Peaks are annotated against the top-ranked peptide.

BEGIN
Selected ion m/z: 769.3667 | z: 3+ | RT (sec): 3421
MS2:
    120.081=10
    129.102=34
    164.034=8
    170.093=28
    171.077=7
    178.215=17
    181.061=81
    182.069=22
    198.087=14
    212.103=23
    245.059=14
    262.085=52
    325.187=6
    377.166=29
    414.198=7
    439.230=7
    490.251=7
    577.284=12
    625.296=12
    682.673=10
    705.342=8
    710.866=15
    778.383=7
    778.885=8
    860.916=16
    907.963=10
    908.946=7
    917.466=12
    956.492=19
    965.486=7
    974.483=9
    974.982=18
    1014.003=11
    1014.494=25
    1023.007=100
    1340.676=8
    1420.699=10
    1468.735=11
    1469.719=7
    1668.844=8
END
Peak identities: y3 377.166 | y4 490.251 | y5 577.284 | y6 705.342 | y8 965.486 | y12++ 710.866 | y15++ 860.916 | y16++ 917.466 | y17++ 974.483 | y18++ 1023.007 | b2 262.085 | y16-NH3++ 908.946 | y18-H2O++ 1014.003 | y18-NH3++ 1014.494 | b2-CH4SO 198.087 | b2-NH3 245.059 | int. PN 212.103 | int. PNL 325.187 | int. LNAD 414.198 | int. PNLN 439.230 | int. PNLNAD 625.296 | immonium F 120.081 | y17++ isotope 974.982
Leading candidate: NM(+15.99)PNLNADQRNGFIQSLKDD - near certain
Modifications: oxidation on M2
Monoisotopic mass: 2305.0757 Da
Mass error: +1.1 ppm
Matched intensity: 59%
Backbone bonds with an ion: 10 of 19
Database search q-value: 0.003
Protein: Immunoglobulin G-binding protein A (spa, P38507)
Protein's organism: Staphylococcus aureus
Stretches of unproven order: N1-M2, N6-D8, Q9-G12, F13-I14, K18-D20

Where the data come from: Material from Homo sapiens was analysed. Recorded for this sample: extract: HLA-I bound peptides (immunoprecipitation). The peptides went into the measurement without being digested by a protease. How were the spectra acquired? On Orbitrap Fusion Lumos, using HCD.